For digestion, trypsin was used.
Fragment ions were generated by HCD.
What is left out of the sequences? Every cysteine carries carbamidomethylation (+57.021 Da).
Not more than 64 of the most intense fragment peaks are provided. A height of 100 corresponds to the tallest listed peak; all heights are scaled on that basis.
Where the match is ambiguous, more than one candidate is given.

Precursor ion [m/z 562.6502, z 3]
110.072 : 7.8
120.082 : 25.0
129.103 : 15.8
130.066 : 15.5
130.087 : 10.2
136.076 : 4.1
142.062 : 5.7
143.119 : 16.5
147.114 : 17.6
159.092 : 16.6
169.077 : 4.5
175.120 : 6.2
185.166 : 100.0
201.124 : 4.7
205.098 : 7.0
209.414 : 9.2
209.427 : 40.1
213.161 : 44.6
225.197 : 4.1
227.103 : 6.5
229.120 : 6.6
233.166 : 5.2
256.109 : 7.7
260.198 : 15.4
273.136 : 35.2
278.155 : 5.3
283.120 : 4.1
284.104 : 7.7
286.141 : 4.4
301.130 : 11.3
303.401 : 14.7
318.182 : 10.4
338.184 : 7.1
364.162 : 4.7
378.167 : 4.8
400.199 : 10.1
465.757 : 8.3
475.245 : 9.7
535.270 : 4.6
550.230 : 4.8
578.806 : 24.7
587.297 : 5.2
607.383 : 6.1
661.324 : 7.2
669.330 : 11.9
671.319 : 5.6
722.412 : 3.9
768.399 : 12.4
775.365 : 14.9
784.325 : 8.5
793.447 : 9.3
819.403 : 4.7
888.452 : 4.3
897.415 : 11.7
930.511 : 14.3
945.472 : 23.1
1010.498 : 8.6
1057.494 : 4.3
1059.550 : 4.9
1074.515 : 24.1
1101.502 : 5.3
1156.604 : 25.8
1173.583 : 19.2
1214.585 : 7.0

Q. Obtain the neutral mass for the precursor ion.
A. The neutral mass is 1684.929 Da, from (m/z − 1.00728) × 3.

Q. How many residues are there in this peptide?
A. It has 15 residues.

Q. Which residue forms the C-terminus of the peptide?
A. Lysine, K.

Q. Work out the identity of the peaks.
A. 147.114 -> y1+ +K; 260.198 -> y2+ +L; 607.383 -> y5+ +SFI; 722.412 -> y6+ +D; 793.447 -> y7+ +A; 930.511 -> y8+ +H; 465.757 -> y8++; 1059.550 -> y9+ +E; 1156.604 -> y10+ +P; 578.806 -> y10++; 213.161 -> b2+ +VL; 129.103 -> y1-H2O+; 130.087 -> y1-NH3+; 185.166 -> a2+; 318.182 -> internal LFG; 364.162 -> internal PEH; 550.230 -> internal PEHAD; 110.072 -> H immonium; 120.082 -> F immonium

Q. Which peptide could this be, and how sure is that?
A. VLFGIPEHADSFILK
Conf.: confident, 99%
Other contenders: none found

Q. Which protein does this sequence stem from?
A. Glucosidase II subunit alpha (GCS2alpha, Q7KMM4), residues 235 to 249.

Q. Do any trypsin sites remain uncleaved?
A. No missed sites.